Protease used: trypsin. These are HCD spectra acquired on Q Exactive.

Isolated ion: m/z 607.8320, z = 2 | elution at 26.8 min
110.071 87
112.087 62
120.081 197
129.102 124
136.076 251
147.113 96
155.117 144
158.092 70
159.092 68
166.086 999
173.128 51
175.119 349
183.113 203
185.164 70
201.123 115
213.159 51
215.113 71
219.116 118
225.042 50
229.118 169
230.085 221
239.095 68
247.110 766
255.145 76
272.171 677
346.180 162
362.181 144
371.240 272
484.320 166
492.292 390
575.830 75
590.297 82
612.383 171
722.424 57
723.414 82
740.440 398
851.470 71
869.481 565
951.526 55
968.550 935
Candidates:
1. VM[+15.9949]VEQQIVPR	almost certain, 99%
PTMs: oxidation on M2; Molecular formula: C52H91N15O16S; Calculated monoisotopic mass: 1213.6489 Da; Mass error: +0.5 ppm; Matched intensity: 65%; Neutral mass: 1213.649 Da
Explained peaks:
110.071 87 n/a
112.087 62 imm R-NH3
120.081 197 n/a
129.102 124 n/a
136.076 251 n/a
147.113 96 n/a
155.117 144 n/a
158.092 70 y1-NH3+
159.092 68 n/a
166.086 999 n/a
173.128 51 n/a
175.119 349 y1+
183.113 203 b2-CH4SO+
185.164 70 internal-IV-CO
201.123 115 internal-VE-CO
213.159 51 internal-IV
215.113 71 n/a
219.116 118 a2+
225.042 50 n/a
229.118 169 internal-VE
230.085 221 n/a
239.095 68 n/a
247.110 766 b2+
255.145 76 y2-NH3+
272.171 677 y2+
346.180 162 b3+
362.181 144 n/a
371.240 272 y3+
484.320 166 y4+
492.292 390 n/a
575.830 75 precursor-CH4SO++
590.297 82 n/a
612.383 171 y5+
722.424 57 n/a
723.414 82 y6-NH3+
740.440 398 y6+
851.470 71 y7-H2O+
869.481 565 y7+
951.526 55 y8-NH3+
968.550 935 y8+